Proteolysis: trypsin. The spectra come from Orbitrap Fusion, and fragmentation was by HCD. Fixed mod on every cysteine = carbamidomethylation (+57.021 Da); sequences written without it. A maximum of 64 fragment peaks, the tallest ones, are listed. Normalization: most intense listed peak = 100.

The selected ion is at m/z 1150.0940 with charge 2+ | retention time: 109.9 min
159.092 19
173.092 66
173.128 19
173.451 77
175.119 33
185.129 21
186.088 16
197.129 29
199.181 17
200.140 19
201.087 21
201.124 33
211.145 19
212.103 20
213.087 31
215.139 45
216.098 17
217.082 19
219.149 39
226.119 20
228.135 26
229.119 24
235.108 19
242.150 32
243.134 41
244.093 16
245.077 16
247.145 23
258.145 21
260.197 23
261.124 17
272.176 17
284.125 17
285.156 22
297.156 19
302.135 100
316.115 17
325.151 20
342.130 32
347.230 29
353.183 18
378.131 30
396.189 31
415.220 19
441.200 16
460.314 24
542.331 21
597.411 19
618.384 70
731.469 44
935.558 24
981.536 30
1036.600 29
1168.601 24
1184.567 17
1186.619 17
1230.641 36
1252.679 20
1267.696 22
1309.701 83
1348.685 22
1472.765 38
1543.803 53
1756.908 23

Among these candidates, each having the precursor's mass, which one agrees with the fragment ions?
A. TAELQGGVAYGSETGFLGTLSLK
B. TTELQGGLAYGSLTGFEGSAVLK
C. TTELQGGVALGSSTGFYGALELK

Answer: A
Matched b and y ions stand at 15 for A, 1 for B and 1 for C.

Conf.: 99%
Assignments:
  302.135 b3
  1309.701 y13
  618.384 y6
  173.092 b2
  1543.803 y15
  731.469 y7
  1472.765 y14
  347.230 y3
  1036.600 y10
  228.135 internal GVA
  935.558 y9
  460.314 y4
  260.197 y2
  1756.908 y18
  285.156 internal GGVA
  1252.679 y12
  415.220 b4
  284.125 b3-H2O